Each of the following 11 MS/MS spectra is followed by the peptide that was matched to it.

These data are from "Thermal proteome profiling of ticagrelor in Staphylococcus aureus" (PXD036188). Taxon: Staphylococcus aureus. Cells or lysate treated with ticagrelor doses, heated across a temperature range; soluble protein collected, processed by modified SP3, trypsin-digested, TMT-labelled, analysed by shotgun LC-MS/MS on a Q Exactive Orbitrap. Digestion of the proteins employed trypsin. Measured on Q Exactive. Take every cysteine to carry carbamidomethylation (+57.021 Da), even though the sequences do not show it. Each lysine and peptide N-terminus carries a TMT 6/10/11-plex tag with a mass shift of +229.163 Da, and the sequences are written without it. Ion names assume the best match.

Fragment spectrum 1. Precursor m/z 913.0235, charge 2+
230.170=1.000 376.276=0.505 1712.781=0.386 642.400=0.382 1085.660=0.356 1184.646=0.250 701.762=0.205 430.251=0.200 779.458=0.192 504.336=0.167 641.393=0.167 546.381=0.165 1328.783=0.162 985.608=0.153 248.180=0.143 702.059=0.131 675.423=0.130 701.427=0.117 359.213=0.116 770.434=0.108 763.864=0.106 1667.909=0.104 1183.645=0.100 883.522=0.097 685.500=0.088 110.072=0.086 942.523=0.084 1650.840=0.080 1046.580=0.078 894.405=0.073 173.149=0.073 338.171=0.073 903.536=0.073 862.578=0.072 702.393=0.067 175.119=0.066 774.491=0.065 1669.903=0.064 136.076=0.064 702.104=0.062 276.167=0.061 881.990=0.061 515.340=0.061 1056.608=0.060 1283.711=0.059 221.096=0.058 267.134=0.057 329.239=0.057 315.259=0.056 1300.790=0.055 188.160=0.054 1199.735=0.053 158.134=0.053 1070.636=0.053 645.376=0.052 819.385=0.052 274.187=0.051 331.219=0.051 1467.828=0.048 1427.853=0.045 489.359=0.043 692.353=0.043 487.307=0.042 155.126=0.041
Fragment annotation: 376.28 -> y1 +K; 504.34 -> y2 +Q; 641.39 -> y3 +H; 770.43 -> y4 +E; 883.52 -> y5 +L; 1046.58 -> y6 +Y; 1183.65 -> y7 +H; 359.21 -> b1 +E; 430.25 -> b2 +A; 642.40 -> b4 +LV; 779.46 -> b5 +H; 942.52 -> b6 +Y; 1184.65 -> b8 +LE; 487.31 -> y2-NH3; 331.22 -> a1; 515.34 -> a3; 110.07 -> imm. H; 136.08 -> imm. Y; 230.17 -> intact tag
Top hit: EALVHYLEHQK (prob. 0.99)
Mass error: +1.4 ppm
Residues whose order the peaks leave open: L3-V4

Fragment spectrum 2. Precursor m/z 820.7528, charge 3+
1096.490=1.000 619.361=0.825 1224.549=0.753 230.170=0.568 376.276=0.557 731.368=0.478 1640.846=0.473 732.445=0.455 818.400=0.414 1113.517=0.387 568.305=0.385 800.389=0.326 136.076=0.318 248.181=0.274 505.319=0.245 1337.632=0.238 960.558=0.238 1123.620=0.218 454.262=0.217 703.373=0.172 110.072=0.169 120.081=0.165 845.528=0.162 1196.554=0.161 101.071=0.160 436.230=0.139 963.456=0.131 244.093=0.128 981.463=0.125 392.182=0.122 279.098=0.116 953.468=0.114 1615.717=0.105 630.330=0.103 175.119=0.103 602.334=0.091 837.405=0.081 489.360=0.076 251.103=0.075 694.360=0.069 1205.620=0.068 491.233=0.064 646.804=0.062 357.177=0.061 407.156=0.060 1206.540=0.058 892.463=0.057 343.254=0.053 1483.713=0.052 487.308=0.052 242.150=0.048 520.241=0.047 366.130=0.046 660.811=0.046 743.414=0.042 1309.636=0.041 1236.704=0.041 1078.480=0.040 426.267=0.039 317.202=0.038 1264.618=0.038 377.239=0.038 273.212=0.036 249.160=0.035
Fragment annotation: 376.28 -> y1 +K; 505.32 -> y2 +E; 619.36 -> y3 +N; 732.45 -> y4 +I; 845.53 -> y5 +L; 960.56 -> y6 +D; 1123.62 -> y7 +Y; 1236.70 -> y8 +L; 317.20 -> b1 +S; 454.26 -> b2 +H; 568.31 -> b3 +N; 731.37 -> b4 +Y; 818.40 -> b5 +S; 981.46 -> b6 +Y; 491.23 -> b6²⁺; 1096.49 -> b7 +D; 1224.55 -> b8 +Q; 1337.63 -> b9 +L; 1615.72 -> b11 +YD; 487.31 -> y2-H2O; 602.33 -> y3-NH3; 800.39 -> b5-H2O; 963.46 -> b6-H2O; 1078.48 -> b7-H2O; 1206.54 -> b8-H2O; 660.81 -> b9-NH3²⁺; 426.27 -> a2; 703.37 -> a4; 953.47 -> a6; 1196.55 -> a8; 1309.64 -> a9; 242.15 -> QL internal; 244.09 -> DQ internal; 251.10 -> YS internal; 279.10 -> YD internal; 357.18 -> DQL internal; 366.13 -> SYD internal; 392.18 -> LYD internal; 407.16 -> YDQ internal; 520.24 -> YDQL internal; 101.07 -> imm. Q; 110.07 -> imm. H; 136.08 -> imm. Y; 230.17 -> intact tag
Top hit: SHNYSYDQLYDLINEK (prob. 0.99)
Mass error: -0.4 ppm
Residues whose order the peaks leave open: none

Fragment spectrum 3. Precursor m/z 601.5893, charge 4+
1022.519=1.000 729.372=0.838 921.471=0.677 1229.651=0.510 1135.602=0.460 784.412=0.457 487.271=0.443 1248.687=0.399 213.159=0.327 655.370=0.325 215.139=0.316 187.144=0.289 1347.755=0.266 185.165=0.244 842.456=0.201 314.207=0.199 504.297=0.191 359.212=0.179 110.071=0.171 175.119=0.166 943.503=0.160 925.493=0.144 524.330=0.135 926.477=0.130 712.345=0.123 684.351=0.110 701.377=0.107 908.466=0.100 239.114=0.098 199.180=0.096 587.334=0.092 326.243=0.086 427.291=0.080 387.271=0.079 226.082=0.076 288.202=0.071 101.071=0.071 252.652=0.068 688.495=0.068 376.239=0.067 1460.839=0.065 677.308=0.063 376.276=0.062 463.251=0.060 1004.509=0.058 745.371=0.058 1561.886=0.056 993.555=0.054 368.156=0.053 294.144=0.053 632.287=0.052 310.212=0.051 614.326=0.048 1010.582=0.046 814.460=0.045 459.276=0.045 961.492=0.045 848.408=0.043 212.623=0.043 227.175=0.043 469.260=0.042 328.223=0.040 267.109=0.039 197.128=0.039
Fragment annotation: 175.12 -> y1 +R; 288.20 -> y2 +I; 387.27 -> y3 +V; 524.33 -> y4 +H; 655.37 -> y5 +M; 784.41 -> y6 +E; 921.47 -> y7 +H; 1022.52 -> y8 +T; 1135.60 -> y9 +I; 1248.69 -> y10 +L; 1347.76 -> y11 +V; 1460.84 -> y12 +I; 1561.89 -> y13 +T; 359.21 -> b1 +E; 487.27 -> b2 +Q; 729.37 -> b4 +QN; 842.46 -> b5 +L; 943.50 -> b6 +T; 1004.51 -> y8-H2O; 469.26 -> b2-H2O; 712.35 -> b4-NH3; 925.49 -> b6-H2O; 926.48 -> b6-NH3; 459.28 -> a2; 587.33 -> a3; 701.38 -> a4; 814.46 -> a5; 185.17 -> IV-CO internal; 187.14 -> LT-CO internal; 197.13 -> LT-H2O internal; 199.18 -> LI-CO internal; 213.16 -> IV internal; 215.14 -> LT internal; 227.18 -> LI internal; 239.11 -> TH internal; 267.11 -> HE internal; 310.21 -> LTI-H2O internal; 314.21 -> TIV internal; 326.24 -> IVL internal; 328.22 -> LTI internal; 368.16 -> THE internal; 427.29 -> LTIV internal; 101.07 -> imm. Q; 110.07 -> imm. H
Top hit: EQQNLTIVLITHEMHVIR (prob. 0.99)
Mass error: -1.1 ppm
Taxon: Staphylococcus aureus
Residues whose order the peaks leave open: Q3-N4

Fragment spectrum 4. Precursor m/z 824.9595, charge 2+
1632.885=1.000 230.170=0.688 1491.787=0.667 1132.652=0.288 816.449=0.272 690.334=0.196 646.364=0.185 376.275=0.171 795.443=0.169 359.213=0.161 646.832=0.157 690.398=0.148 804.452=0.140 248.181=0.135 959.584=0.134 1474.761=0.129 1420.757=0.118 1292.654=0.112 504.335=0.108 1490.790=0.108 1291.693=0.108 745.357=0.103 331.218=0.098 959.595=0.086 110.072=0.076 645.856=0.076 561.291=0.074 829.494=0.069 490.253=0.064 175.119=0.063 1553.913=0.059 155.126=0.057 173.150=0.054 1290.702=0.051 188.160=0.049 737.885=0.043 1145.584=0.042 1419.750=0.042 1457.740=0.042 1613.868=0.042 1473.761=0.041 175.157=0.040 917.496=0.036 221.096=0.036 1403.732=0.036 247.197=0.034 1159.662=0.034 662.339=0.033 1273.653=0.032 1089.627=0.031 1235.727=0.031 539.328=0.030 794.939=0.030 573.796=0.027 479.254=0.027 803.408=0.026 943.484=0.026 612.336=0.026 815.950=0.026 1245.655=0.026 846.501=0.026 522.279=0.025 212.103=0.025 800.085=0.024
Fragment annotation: 376.28 -> y1 +K; 504.34 -> y2 +Q; 690.40 -> y4 +GE; 846.50 -> y5 +R; 959.58 -> y6 +I; 1159.66 -> y8 +AE; 1290.70 -> y9 +M; 645.86 -> y9²⁺; 359.21 -> b1 +E; 490.25 -> b2 +M; 561.29 -> b3 +A; 690.33 -> b4 +E; 1145.58 -> b8; 331.22 -> a1; 662.34 -> a4; 815.95 -> precursor-H2O²⁺; 816.45 -> precursor-NH3²⁺; 230.17 -> intact tag
Top hit: EMAEIRGEQK (prob. 0.99)
Mass error: +1.5 ppm
Taxon: Staphylococcus aureus
Residues whose order the peaks leave open: G7-E8

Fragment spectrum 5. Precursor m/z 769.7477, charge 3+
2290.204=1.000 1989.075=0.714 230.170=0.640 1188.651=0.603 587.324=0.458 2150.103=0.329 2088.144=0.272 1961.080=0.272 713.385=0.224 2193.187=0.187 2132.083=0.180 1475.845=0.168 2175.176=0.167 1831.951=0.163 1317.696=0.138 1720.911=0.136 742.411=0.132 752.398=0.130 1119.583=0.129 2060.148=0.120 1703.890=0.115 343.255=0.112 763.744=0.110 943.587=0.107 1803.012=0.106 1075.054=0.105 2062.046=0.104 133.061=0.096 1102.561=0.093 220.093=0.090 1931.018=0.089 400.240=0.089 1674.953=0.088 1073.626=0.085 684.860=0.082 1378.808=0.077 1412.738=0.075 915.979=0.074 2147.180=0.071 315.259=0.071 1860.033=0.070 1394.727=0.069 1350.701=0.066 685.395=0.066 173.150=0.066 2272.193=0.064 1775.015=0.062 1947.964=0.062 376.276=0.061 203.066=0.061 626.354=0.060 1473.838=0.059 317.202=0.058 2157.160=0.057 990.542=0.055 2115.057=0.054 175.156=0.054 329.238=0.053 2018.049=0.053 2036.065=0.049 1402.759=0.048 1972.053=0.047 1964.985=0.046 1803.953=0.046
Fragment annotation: 133.06 -> y1 +N; 220.09 -> y2 +S; 990.54 -> y7; 1119.58 -> y8 +E; 1720.91 -> y11 +KED; 1964.99 -> y13 +ED; 343.26 -> b1 +L; 587.32 -> b3 +ED; 1073.63 -> b5 +KE; 1188.65 -> b6 +D; 1317.70 -> b7 +E; 1674.95 -> b8 +K; 1803.01 -> b9 +Q; 1860.03 -> b10 +G; 1989.08 -> b11 +E; 2088.14 -> b12 +V; 2175.18 -> b13 +S; 203.07 -> y2-NH3; 1102.56 -> y8-NH3; 1703.89 -> y11-NH3; 1947.96 -> y13-NH3; 1972.05 -> b11-NH3; 2157.16 -> b13-H2O; 315.26 -> a1; 1775.02 -> a9; 1961.08 -> a11; 2060.15 -> a12; 2147.18 -> a13; 763.74 -> precursor-H2O³⁺; 230.17 -> intact tag
Top hit: LEDKEDEKQGEVSN (prob. 0.99)
Mass error: +0.1 ppm
Residues whose order the peaks leave open: E2-D3, K4-E5

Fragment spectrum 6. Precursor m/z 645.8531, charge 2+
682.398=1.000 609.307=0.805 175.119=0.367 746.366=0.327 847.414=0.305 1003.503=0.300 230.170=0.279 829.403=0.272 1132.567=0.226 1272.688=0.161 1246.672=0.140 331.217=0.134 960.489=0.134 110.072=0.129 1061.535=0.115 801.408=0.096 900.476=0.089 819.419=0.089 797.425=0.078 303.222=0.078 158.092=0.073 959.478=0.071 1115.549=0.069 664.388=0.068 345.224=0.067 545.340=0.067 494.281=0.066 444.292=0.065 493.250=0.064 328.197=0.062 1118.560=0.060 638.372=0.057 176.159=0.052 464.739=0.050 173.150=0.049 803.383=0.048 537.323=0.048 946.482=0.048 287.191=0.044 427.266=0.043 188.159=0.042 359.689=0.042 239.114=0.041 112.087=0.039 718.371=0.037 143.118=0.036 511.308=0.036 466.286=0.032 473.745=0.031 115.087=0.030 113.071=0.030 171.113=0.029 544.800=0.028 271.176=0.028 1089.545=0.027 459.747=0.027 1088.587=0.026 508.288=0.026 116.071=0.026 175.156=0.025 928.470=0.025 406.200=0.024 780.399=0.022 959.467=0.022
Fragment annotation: 175.12 -> y1 +R; 345.22 -> y3 +GI; 444.29 -> y4 +V; 545.34 -> y5 +T; 682.40 -> y6 +H; 797.43 -> y7 +D; 960.49 -> y8 +Y; 331.22 -> b1 +T; 494.28 -> b2 +Y; 609.31 -> b3 +D; 746.37 -> b4 +H; 847.41 -> b5 +T; 946.48 -> b6 +V; 473.75 -> b6²⁺; 1003.50 -> b7 +G; 158.09 -> y1-NH3; 271.18 -> y2-NH3; 328.20 -> y3-NH3; 427.27 -> y4-NH3; 664.39 -> y6-H2O; 780.40 -> y7-NH3; 829.40 -> b5-H2O; 928.47 -> b6-H2O; 464.74 -> b6-H2O²⁺; 493.25 -> b7-H2O²⁺; 303.22 -> a1; 466.29 -> a2; 718.37 -> a4; 819.42 -> a5; 143.12 -> GI-CO internal; 171.11 -> GI internal; 239.11 -> HT internal; 110.07 -> imm. H; 112.09 -> imm. R-NH3; 230.17 -> intact tag
Top hit: TYDHTVGIR (prob. 0.99)
Mass error: -1.1 ppm
Taxon: Staphylococcus aureus
Residues whose order the peaks leave open: none

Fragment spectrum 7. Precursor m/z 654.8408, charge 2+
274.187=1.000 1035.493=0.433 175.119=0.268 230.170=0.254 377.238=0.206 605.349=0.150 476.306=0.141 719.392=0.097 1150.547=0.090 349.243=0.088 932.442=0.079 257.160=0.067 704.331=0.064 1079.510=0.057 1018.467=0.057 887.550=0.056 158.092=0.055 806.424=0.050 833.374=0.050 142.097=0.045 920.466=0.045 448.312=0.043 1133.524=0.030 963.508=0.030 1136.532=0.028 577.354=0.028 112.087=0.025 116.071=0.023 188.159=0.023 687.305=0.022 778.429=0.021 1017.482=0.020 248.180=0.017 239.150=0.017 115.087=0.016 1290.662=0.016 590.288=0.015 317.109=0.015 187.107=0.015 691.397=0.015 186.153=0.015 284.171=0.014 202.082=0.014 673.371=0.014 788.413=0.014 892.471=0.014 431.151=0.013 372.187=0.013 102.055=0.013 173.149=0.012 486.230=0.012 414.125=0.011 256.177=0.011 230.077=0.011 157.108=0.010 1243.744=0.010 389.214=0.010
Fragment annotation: 175.12 -> y1 +R; 274.19 -> y2 +V; 389.21 -> y3 +D; 590.29 -> y5 +SN; 704.33 -> y6 +N; 833.37 -> y7 +E; 932.44 -> y8 +V; 377.24 -> b1 +F; 476.31 -> b2 +V; 605.35 -> b3 +E; 719.39 -> b4 +N; 806.42 -> b5 +S; 920.47 -> b6 +N; 1035.49 -> b7 +D; 157.11 -> y1-H2O; 158.09 -> y1-NH3; 256.18 -> y2-H2O; 257.16 -> y2-NH3; 372.19 -> y3-NH3; 486.23 -> y4-NH3; 687.31 -> y6-NH3; 788.41 -> b5-H2O; 1017.48 -> b7-H2O; 1018.47 -> b7-NH3; 349.24 -> a1; 448.31 -> a2; 577.35 -> a3; 691.40 -> a4; 778.43 -> a5; 892.47 -> a6; 202.08 -> NS internal; 230.08 -> ND internal; 317.11 -> SND internal; 431.15 -> NSND internal; 102.06 -> imm. E; 112.09 -> imm. R-NH3; 230.17 -> intact tag
Top hit: FVENSNDVR (prob. 0.99)
Mass error: -0.2 ppm
Residues whose order the peaks leave open: none

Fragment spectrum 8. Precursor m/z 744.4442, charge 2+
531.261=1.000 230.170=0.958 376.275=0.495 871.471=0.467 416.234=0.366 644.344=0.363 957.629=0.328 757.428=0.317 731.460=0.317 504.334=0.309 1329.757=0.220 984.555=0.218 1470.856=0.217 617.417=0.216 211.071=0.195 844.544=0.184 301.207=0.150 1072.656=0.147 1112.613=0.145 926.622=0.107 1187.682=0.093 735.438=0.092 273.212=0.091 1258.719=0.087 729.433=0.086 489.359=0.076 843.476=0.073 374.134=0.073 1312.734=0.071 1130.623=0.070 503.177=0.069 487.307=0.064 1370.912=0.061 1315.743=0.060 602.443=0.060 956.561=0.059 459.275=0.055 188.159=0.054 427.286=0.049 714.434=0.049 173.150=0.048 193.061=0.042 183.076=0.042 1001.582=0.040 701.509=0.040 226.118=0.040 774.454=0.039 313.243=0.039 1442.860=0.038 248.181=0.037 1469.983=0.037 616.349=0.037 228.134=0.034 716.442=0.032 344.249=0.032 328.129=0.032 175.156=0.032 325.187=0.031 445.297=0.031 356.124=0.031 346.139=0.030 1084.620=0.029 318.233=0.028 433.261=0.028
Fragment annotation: 376.28 -> y1 +K; 504.33 -> y2 +Q; 617.42 -> y3 +L; 731.46 -> y4 +N; 844.54 -> y5 +L; 957.63 -> y6 +L; 1072.66 -> y7 +D; 1187.68 -> y8 +D; 301.21 -> b1 +A; 416.23 -> b2 +D; 531.26 -> b3 +D; 644.34 -> b4 +L; 757.43 -> b5 +L; 871.47 -> b6 +N; 984.56 -> b7 +L; 1112.61 -> b8 +Q; 487.31 -> y2-NH3; 714.43 -> y4-NH3; 273.21 -> a1; 616.35 -> a4; 729.43 -> a5; 843.48 -> a6; 956.56 -> a7; 1084.62 -> a8; 735.44 -> precursor-H2O²⁺; 228.13 -> LN internal; 230.17 -> intact tag
Top hit: ADDLLNLQK (prob. 0.99)
Mass error: -1.5 ppm
Residues whose order the peaks leave open: none

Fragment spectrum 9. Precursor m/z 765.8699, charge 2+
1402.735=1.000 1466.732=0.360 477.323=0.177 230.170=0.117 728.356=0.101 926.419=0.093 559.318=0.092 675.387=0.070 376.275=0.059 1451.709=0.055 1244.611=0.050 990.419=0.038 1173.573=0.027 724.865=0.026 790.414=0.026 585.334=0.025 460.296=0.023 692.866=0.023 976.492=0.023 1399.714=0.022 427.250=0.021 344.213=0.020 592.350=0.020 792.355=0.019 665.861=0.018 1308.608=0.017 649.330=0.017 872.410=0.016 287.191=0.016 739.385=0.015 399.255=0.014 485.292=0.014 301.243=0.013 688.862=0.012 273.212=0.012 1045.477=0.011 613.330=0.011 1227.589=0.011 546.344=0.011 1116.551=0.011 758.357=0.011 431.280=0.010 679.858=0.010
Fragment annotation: 376.28 -> y1 +K; 477.32 -> y2 +T; 592.35 -> y3 +D; 739.39 -> y4 +M[Oxidation]; 287.19 -> b1 +G; 344.21 -> b2 +G; 792.36 -> b5 +M[Oxidation]WD; 460.30 -> y2-NH3; 675.39 -> y4-CH4SO; 790.41 -> y5-CH4SO; 976.49 -> y6-CH4SO; 427.25 -> b3-CH4SO; 613.33 -> b4-CH4SO; 728.36 -> b5-CH4SO; 990.42 -> b7-CH4SO; 230.17 -> intact tag
Top hit: GGM[Oxidation]WDM[Oxidation]DTK (prob. 0.90)
Mass error: -0.5 ppm
Taxon: Staphylococcus aureus
Residues whose order the peaks leave open: M3-D5

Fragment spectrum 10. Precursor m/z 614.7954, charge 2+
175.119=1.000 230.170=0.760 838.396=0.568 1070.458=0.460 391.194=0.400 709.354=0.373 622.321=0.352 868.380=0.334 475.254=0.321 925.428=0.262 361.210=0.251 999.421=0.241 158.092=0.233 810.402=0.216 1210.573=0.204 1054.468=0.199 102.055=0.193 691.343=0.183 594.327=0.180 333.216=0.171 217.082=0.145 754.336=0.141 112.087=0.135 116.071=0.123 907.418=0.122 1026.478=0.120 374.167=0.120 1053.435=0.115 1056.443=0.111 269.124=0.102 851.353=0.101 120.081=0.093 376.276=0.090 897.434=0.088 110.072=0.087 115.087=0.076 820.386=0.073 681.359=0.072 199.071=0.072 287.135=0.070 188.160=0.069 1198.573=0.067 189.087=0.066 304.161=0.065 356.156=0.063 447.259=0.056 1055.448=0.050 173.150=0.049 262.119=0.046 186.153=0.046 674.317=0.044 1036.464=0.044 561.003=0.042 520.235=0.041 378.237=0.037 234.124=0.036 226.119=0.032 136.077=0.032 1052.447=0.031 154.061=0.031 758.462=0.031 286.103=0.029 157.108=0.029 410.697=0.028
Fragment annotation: 175.12 -> y1 +R; 304.16 -> y2 +E; 391.19 -> y3 +S; 520.24 -> y4 +E; 754.34 -> y6 +FS; 868.38 -> y7 +N; 361.21 -> b1 +M; 475.25 -> b2 +N; 622.32 -> b3 +F; 709.35 -> b4 +S; 838.40 -> b5 +E; 925.43 -> b6 +S; 1054.47 -> b7 +E; 157.11 -> y1-H2O; 158.09 -> y1-NH3; 287.14 -> y2-NH3; 374.17 -> y3-NH3; 851.35 -> y7-NH3; 691.34 -> b4-H2O; 820.39 -> b5-H2O; 907.42 -> b6-H2O; 1036.46 -> b7-H2O; 333.22 -> a1; 447.26 -> a2; 594.33 -> a3; 681.36 -> a4; 810.40 -> a5; 897.43 -> a6; 1026.48 -> a7; 189.09 -> SE-CO internal; 199.07 -> SE-H2O internal; 217.08 -> SE internal; 234.12 -> NF-CO internal; 262.12 -> NF internal; 102.06 -> imm. E; 112.09 -> imm. R-NH3; 120.08 -> imm. F; 230.17 -> intact tag
Top hit: MNFSESER (prob. 0.99)
Mass error: +0.5 ppm
Taxon: Staphylococcus aureus
Residues whose order the peaks leave open: none

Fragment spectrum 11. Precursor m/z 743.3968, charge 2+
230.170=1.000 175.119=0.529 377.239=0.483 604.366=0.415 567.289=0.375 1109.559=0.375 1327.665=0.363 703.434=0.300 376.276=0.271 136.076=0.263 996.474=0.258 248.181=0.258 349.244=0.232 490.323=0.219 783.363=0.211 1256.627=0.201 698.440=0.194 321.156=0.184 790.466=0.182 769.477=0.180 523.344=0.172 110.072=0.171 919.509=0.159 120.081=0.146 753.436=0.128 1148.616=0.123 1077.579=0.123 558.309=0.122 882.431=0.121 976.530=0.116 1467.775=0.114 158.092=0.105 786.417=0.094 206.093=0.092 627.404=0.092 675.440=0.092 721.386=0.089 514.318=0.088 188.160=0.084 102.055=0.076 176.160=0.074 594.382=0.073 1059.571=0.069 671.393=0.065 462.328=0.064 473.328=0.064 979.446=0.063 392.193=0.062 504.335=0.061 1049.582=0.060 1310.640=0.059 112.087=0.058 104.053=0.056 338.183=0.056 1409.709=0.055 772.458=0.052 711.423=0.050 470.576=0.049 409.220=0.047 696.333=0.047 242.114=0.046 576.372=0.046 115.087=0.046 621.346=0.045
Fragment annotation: 175.12 -> y1 +R; 338.18 -> y2 +Y; 409.22 -> y3 +A; 567.29 -> y5 +GT; 696.33 -> y6 +E; 783.36 -> y7 +S; 882.43 -> y8 +V; 996.47 -> y9 +N; 1109.56 -> y10 +L; 377.24 -> b1 +F; 490.32 -> b2 +L; 604.37 -> b3 +N; 703.43 -> b4 +V; 790.47 -> b5 +S; 919.51 -> b6 +E; 976.53 -> b7 +G; 1077.58 -> b8 +T; 1148.62 -> b9 +A; 158.09 -> y1-NH3; 321.16 -> y2-NH3; 979.45 -> y9-NH3; 772.46 -> b5-H2O; 1059.57 -> b8-H2O; 349.24 -> a1; 462.33 -> a2; 576.37 -> a3; 675.44 -> a4; 1049.58 -> a8; 102.06 -> imm. E; 112.09 -> imm. R-NH3; 120.08 -> imm. F; 136.08 -> imm. Y; 230.17 -> intact tag
Top hit: FLNVSEGTAYR (prob. 0.99)
Mass error: -2.4 ppm
Residues whose order the peaks leave open: none